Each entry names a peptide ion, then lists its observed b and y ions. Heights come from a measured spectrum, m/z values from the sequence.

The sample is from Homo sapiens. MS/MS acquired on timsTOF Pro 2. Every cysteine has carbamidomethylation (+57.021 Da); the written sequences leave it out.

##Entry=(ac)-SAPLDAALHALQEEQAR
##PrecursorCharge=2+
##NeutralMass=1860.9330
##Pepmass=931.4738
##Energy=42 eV
# mz,RelativeIntensity,label
298.140,28,b3
374.215,68,y3
411.224,93,b4
503.257,77,y4
526.251,35,b5
597.288,34,b6
632.300,100,y5
668.325,38,b7
760.358,92,y6
781.409,52,b8
873.442,14,y7
918.468,17,b9
944.480,89,y8
989.505,72,b10
1081.538,34,y9
1194.623,30,y10
1230.648,14,b12
1265.660,72,y11
1336.697,31,y12
1451.724,14,y13
1488.733,38,b14
1564.808,61,y14
1687.829,35,b16

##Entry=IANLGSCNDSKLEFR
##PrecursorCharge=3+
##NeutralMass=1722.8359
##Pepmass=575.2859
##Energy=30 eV
# mz,RelativeIntensity,label
451.230,33,y3
564.314,81,y4
584.774,83,y9++
628.290,74,y10++
656.801,97,y11++
692.409,100,y5
713.343,14,y12++
770.365,49,y13++
779.441,44,y6
1008.511,71,y8
1312.595,49,y11

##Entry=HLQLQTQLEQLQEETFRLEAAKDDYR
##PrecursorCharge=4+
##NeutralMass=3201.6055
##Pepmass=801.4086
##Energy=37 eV
# mz,RelativeIntensity,label
251.150,81,b2
338.182,97,y2
361.203,96,b6++
379.209,12,b3
419.706,61,y7++
425.233,91,b7++
453.209,12,y3
492.293,75,b4
546.296,11,b9++
568.236,67,y4
610.325,29,b10++
620.352,15,b5
692.354,33,y11++
696.331,52,y5
721.399,25,b6
742.878,25,y12++
807.400,34,y13++
849.458,47,b7
871.921,60,y14++
910.463,100,b15++
935.950,30,y15++
962.542,23,b8
967.448,24,y8
992.492,25,y16++
1056.521,27,y17++
1080.532,40,y9
1091.584,12,b9
1121.043,89,y18++
1177.585,62,y19++
1183.111,42,b19++
1219.643,52,b10
1292.138,59,y21++
1412.709,32,y23++

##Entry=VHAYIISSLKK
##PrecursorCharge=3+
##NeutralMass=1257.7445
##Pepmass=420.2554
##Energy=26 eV
# mz,RelativeIntensity,label
147.113,11,y1
237.135,14,b2
238.166,24,y4++
275.208,14,y2
308.172,18,b3
349.205,7,b6++
388.292,14,y3
471.235,51,b4
475.324,28,y4
556.827,13,b10++
562.356,100,y5
580.345,8,y10++
584.319,60,b5
675.440,13,y6
697.403,12,b6
788.524,3,y7
951.587,2,y8

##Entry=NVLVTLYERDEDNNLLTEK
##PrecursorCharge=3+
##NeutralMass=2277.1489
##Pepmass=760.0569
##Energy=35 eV
# mz,RelativeIntensity,label
214.119,45,b2
327.203,78,b3
377.203,100,y3
490.287,62,y4
595.780,44,y10++
603.371,11,y5
673.831,42,y11++
717.414,55,y6
819.884,11,y13++
831.457,67,y7
876.426,25,y14++
926.950,26,y15++
976.484,65,y16++
1033.026,88,y17++
1075.527,29,y9
1447.706,39,b12